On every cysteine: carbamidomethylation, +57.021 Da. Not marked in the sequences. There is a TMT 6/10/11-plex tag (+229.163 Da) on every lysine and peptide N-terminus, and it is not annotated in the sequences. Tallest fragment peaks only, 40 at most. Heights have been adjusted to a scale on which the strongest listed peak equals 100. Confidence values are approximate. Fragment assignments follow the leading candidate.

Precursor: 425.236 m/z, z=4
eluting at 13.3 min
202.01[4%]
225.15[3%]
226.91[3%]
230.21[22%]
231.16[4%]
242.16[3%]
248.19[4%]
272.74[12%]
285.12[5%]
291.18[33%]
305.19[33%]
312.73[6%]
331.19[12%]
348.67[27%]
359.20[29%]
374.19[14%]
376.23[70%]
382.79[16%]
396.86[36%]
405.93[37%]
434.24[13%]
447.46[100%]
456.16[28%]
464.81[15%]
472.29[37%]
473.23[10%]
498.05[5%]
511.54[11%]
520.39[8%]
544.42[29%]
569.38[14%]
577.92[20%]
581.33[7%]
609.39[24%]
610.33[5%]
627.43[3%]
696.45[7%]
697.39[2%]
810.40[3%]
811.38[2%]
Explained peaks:
ion	m/z
y3 2+	272.74
b3 2+	305.19
a1	331.19
b4 2+	348.67
b1	359.20
y1	376.23
b5-H2O 2+	396.86
b5 2+	405.93
y2 or y10 3+	447.46
b6 2+	456.16
b2	472.29
b2 M+1	473.23
b7 2+	520.39
y3	544.42
b8 2+	577.92
a3	581.33
b3	609.39
b3 M+1	610.33
b4	696.45
b4 M+1	697.39
b5	810.40
Peptide: ELHSNTQDPAK (confident)
Elemental formula: C67[13C]8H122N18[15N]2O24
Monoisotopic mass: 1696.9150 Da
Backbone bonds with an ion: 9 of 10
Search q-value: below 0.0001
From protein: Sucrase-isomaltase, intestinal (Mgam, A0A571BF69)
Protein positions: 3163-3173
Organism: Mus musculus
Order not shown by the fragments: P9-A10

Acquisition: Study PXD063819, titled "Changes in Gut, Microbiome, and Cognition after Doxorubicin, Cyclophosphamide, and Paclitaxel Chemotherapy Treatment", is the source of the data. The specimen is from Mus musculus. Proteins were subjected to digestion with trypsin. Data acquired on Orbitrap Eclipse. Low-resolution MS/MS; allow 0.5 m/z on fragment masses.